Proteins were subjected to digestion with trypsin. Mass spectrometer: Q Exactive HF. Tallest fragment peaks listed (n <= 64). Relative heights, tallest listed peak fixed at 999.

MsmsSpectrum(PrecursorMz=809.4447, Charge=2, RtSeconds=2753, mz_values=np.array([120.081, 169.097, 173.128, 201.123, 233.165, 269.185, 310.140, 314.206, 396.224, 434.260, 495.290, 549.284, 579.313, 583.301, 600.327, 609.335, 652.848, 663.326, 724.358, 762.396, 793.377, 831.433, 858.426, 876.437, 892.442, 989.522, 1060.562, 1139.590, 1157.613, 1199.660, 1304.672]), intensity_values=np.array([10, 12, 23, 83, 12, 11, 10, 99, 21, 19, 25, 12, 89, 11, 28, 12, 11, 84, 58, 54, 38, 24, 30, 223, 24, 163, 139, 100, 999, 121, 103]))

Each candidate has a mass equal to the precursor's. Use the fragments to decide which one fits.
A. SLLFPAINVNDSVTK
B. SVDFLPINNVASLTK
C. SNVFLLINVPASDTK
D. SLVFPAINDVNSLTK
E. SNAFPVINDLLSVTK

Result: A, SLLFPAINVNDSVTK.

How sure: 0.99
Ions assigned: 120.081 -> imm(F); 169.097 -> int PA; 173.128 -> a2; 201.123 -> b2; 314.206 -> b3; 396.224 -> int PAIN; 434.260 -> y4; 495.290 -> int PAINV; 549.284 -> y5; 579.313 -> y11^2+; 609.335 -> int PAINVN; 652.848 -> y12^2+; 663.326 -> y6; 762.396 -> y7; 858.426 -> y8-18; 876.437 -> y8; 989.522 -> y9; 1060.562 -> y10; 1139.590 -> y11-18; 1157.613 -> y11; 1304.672 -> y12